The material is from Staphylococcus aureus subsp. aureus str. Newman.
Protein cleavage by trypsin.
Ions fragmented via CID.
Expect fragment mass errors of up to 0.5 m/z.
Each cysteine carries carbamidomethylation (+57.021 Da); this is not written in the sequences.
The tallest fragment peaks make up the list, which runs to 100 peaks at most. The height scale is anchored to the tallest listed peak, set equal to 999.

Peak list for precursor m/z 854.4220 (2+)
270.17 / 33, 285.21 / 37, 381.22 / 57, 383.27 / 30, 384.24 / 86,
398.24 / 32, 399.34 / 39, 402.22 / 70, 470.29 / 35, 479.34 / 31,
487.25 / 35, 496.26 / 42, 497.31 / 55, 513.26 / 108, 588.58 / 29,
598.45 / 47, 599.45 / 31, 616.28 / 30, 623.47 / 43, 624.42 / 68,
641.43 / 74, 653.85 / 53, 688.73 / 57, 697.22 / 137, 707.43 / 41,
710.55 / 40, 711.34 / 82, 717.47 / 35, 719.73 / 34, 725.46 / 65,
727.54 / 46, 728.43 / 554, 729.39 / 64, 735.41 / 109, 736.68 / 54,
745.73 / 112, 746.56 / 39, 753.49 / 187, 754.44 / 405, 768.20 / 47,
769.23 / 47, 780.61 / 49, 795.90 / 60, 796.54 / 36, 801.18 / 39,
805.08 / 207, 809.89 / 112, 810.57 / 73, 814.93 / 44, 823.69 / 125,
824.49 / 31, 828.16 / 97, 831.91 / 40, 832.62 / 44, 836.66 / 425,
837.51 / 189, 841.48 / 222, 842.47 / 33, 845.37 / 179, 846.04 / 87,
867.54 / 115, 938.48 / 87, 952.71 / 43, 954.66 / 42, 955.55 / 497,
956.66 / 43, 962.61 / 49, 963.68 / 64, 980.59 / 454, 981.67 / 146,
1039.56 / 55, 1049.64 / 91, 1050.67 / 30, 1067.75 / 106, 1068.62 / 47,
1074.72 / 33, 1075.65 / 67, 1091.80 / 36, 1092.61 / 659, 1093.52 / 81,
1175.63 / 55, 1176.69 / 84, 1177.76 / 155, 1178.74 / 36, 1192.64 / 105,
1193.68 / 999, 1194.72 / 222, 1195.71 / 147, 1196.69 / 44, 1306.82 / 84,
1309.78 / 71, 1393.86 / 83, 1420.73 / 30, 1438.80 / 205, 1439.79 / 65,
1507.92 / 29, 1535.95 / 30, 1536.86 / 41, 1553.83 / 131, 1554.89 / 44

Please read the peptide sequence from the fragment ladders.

Neutral precursor mass: 1706.829 Da, from m/z 854.4220 at charge 2+.

Take water plus a proton (19.018) as the start and read the y series from the C-terminus:
y2 270.17: +251.15 = maybe H + N; order not shown
y3 399.34: +129.17 = E
y4 513.26: +113.92 = N
y5 641.43: +128.17 = K/Q
y6 728.43: +87.00 = S
y7 841.48: +113.05 = L/I
y8 955.55: +114.07 = N
y9 1092.61: +137.06 = H
y10 1193.68: +101.07 = T
y11 1306.82: +113.14 = L/I
y12 1393.86: +87.04 = S
y13 1507.92: +114.06 = N
Taking the last y ion from MH+ leaves 199.92 = maybe A + E, or L/I + S, or T + V; order not shown

Series: b; read from: N-terminus; start: a proton (1.007):
b(n) 402.22: +401.21 = unidentified residues
b(n) 753.49: +351.27 = unidentified residues
b(n) 867.54: +114.05 = N
b(n) 980.59: +113.05 = L/I
b(n) 1067.75: +87.16 = S
b(n) 1195.71: +127.96 = K/Q
b(n) 1309.78: +114.07 = N
b(n) 1438.80: +129.02 = E
b(n) 1553.83: +115.03 = D
End of the b ladder to MH+ - H2O: 136.00 = unidentified residues

Reading, N- to C-terminus: [199.92]NSLTHNLS(K/Q)NED[136.00] (unresolved stretches are given as masses). L stands for leucine or isoleucine, which have the same mass.

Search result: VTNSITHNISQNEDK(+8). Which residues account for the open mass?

- VT: calculated 200.116, observed 199.92
- K(+8): calculated 136.109, observed 136.00
Whole peptide: calculated 1706.831 Da, measured 1706.829.

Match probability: 99%
Peak identities: {"270.17": "y2", "381.22": "y3-H2O", "384.24": "b4-H2O", "399.34": "y3", "402.22": "b4", "496.26": "y4-NH3", "497.31": "b5-H2O", "513.26": "y4", "598.45": "b6-H2O", "623.47": "y5-H2O", "624.42": "y5-NH3", "641.43": "y5", "725.46": "a7", "728.43": "y6", "729.39": "y6 iso1", "735.41": "b7-H2O", "753.49": "b7", "754.44": "y13 2+", "805.08": "y14 2+", "841.48": "y7", "842.47": "y7 iso1", "845.37": "p-H2O 2+", "867.54": "b8", "938.48": "y8-NH3", "955.55": "y8", "956.66": "y8 iso1", "962.61": "b9-H2O", "963.68": "b9-NH3", "980.59": "b9", "981.67": "b9 iso1", "1049.64": "b10-H2O", "1067.75": "b10", "1068.62": "b10 iso1", "1075.65": "y9-NH3", "1092.61": "y9", "1093.52": "y9 iso1", "1175.63": "y10-H2O", "1176.69": "y10-NH3", "1177.76": "b11-H2O", "1193.68": "y10", "1194.72": "y10 iso1", "1195.71": "b11", "1196.69": "b11 iso1", "1306.82": "y11", "1309.78": "b12", "1393.86": "y12", "1420.73": "b13-H2O", "1438.80": "b13", "1439.79": "b13 iso1", "1507.92": "y13", "1536.86": "b14-NH3", "1553.83": "b14", "1554.89": "b14 iso1"}